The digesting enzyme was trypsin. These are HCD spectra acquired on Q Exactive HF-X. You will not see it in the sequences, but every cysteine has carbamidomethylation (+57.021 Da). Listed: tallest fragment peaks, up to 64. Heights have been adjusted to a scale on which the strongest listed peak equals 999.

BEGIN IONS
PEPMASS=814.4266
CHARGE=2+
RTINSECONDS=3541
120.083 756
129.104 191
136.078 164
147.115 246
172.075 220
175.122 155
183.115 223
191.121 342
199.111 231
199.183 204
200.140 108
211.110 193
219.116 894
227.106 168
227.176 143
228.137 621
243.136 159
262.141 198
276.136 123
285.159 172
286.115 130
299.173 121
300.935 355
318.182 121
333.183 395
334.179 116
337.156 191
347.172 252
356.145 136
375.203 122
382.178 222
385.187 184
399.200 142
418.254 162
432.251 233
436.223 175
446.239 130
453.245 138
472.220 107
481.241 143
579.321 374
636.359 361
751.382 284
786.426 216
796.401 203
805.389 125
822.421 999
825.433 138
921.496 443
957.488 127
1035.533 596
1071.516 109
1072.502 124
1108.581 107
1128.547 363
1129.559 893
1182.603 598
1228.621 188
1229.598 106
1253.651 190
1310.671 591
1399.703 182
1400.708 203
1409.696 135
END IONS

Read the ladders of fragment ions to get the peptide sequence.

Given a precursor m/z of 814.4266 and a charge of 2+, the neutral mass equals 1626.839 Da.

The y-ion series, read from the C-terminus, with a start of 19.018 (water plus a proton):
y1 175.122: +156.104 = R
y 636.359: +461.237 = a stretch of undetermined residues
y 751.382: +115.023 = D
y 822.421: +71.039 = A
y 921.496: +99.075 = V
y 1035.533: +114.037 = N
y 1182.603: +147.070 = F
y 1253.651: +71.048 = A
y 1310.671: +57.020 = G
How far from the last y ion to MH+? 317.17 = a stretch of undetermined residues

Stepping through the b ions from the N-terminus, beginning from a proton (1.007):
b2 219.116: +218.109 = a gap that could be A + F
b3 318.182: +99.066 = V
b4 375.203: +57.021 = G
b5 446.239: +71.036 = A

What the steps support is [218.109 Da]VGAFNVAD[461.237 Da]R; they leave the rest open.

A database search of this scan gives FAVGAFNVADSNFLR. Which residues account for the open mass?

- FA: calculated 218.106, observed 218.109
- SNFL: calculated 461.227, observed 461.237
Calculated mass 1626.815 Da; observed 1626.839 Da.

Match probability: 0.99
Assignments: 120.083 immonium F; 175.122 y1; 191.121 a2; 219.116 b2; 228.137 internal-AVG; 276.136 internal-GAF; 285.159 internal-NVA; 299.173 internal-AVGA; 318.182 b3; 375.203 b4; 418.254 y3-NH3; 446.239 b5; 636.359 y5; 751.382 y6; 805.389 y7-NH3; 822.421 y7; 921.496 y8; 1035.533 y9; 1182.603 y10; 1253.651 y11; 1310.671 y12; 1409.696 y13